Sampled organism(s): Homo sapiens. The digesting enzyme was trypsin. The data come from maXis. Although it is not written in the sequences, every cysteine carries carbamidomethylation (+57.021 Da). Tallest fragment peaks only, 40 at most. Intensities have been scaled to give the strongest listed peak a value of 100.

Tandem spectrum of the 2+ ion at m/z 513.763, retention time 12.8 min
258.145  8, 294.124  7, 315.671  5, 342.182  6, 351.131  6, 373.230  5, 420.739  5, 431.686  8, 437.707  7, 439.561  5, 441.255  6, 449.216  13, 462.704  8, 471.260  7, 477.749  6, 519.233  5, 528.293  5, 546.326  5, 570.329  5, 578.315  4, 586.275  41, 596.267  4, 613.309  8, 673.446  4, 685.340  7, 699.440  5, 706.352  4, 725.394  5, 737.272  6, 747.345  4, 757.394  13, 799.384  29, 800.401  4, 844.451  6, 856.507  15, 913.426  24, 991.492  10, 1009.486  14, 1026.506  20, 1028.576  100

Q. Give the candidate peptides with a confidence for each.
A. LNNVHACAK [firm]

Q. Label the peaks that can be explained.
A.
y4: 449.216
y5: 586.275
y6: 685.340
y7: 799.384
y8: 913.426
precursor: 1026.506